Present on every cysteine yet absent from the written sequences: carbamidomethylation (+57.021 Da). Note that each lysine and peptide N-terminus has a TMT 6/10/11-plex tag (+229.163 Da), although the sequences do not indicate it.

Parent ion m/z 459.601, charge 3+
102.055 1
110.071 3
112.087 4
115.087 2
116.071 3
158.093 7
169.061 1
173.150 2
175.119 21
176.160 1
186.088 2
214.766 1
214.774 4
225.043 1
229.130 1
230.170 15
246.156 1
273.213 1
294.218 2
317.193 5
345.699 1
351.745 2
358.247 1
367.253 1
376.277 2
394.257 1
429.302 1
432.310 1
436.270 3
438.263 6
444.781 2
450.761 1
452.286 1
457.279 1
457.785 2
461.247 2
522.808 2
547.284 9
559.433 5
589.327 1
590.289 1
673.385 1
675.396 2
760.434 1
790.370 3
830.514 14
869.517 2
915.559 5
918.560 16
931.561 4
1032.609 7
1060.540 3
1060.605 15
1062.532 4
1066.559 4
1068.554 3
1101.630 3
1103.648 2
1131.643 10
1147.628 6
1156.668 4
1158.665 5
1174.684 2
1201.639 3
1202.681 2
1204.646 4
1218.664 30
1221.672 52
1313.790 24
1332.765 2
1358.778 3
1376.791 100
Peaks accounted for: 175.119 y1, 246.156 y2, 317.193 y3, 547.284 y5, 790.370 y7, 294.218 b1++, 358.247 b2++, 830.514 b3, 931.561 b4, 1060.605 b5, 1131.643 b6, 1202.681 b7, 158.093 y1-NH3, 229.130 y2-NH3, 457.279 b4-H2O++, 559.433 a1, 1032.609 a5, 1103.648 a6, 1174.684 a7, 1376.791 parent, 102.055 imm. E, 112.087 imm. R-NH3, 230.170 intact tag
Leading candidate: KQDTEAAR - almost certain, 99%
Modified residues: only the fixed ones
Formula: C52[13C]8H103N15[15N]2O19
Theoretical neutral mass: 1375.7825 Da
Explained intensity: 50%
From protein: Inositol-trisphosphate 3-kinase C (ITPKC, Q96DU7)
Taxon: Homo sapiens
Stretches of unproven order: none

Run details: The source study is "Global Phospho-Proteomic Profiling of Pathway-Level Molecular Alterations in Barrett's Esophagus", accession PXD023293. Species: Homo sapiens. Sample details: material: esophageal biopsy; multiplexed: Barrett's esophagus, paired adjacent normal and non-Barrett's control biopsies. Cleavage enzyme: trypsin. The peptides were measured on Q Exactive HF-X. Charge deconvolution was applied to those fragments whose charge was readable.